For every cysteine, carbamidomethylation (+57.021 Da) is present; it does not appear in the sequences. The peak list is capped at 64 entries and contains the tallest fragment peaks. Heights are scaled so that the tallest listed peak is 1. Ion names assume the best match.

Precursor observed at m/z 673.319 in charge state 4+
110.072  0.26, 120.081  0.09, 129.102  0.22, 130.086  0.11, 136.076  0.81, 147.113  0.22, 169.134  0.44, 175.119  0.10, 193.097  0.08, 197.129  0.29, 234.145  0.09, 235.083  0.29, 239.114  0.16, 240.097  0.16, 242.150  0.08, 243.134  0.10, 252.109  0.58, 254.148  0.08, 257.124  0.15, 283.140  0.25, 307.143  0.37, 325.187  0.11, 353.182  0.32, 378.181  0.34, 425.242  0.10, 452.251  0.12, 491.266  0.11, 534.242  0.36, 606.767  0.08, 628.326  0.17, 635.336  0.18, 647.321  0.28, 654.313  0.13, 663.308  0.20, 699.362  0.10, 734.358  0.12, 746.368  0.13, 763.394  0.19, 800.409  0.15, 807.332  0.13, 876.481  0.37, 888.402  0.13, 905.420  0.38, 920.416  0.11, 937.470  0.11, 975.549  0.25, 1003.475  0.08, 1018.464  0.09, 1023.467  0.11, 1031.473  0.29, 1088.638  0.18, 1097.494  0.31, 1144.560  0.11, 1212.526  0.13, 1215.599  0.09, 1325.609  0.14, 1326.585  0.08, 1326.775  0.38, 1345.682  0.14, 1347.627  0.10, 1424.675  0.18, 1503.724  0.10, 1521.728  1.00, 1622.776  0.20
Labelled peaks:
y_1 +K: 147.113
y_2 +C: 307.143
y_3 +A: 378.181
y_4 +I: 491.266
y_5 +H: 628.326
y_6 +A: 699.362
y_7 +T: 800.409
y_8 +H: 937.470
y_9 +C: 1097.494
y_10 +D: 1212.526
y_10²⁺: 606.767
y_11 +L: 1325.609
y_11²⁺: 663.308
y_12 +V: 1424.675
y_13 +P: 1521.728
y_14 +T: 1622.776
b_2 +NH: 252.109
b_5 +PGQ: 534.242
b_6 +I: 647.321
b_7 +S: 734.358
b_9 +NG: 905.420
y_1-H2O: 129.102
y_1-NH3: 130.086
y_13-H2O: 1503.724
b_2-NH3: 235.083
b_9-NH3: 888.402
b_19-NH3²⁺: 1023.467
int. PV-CO: 169.134
int. PV: 197.129
int. HT: 239.114
int. QI: 242.150
int. PGQ: 283.140
int. PVLD: 425.242
immonium H: 110.072
immonium Y: 136.076
Best candidate: NHPGQISNGYTPVLDCHTAHIACK [0.99]
Modified residues: only the fixed ones; Monoisotopic mass: 2689.2489 Da; Cleavages seen: 19 of 23; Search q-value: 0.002; Residues the ladder does not order: N1-H2, P3-Q5, N8-G9

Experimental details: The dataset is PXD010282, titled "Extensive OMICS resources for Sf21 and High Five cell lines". Species listed for the study: Spodoptera frugiperda and Trichoplusia ni. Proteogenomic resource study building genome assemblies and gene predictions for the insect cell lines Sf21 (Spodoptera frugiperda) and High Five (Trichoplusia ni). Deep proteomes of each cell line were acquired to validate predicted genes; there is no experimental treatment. Conditions of this sample: strain: Sf21; material: cells; extract: tryptic peptides, high pH reversed-phase prefractionated; method: MaxQuant Andromeda peak list, HCD FTMS. Proteolysis was carried out with trypsin. The software merged each recognised isotope cluster into one peak at charge 1.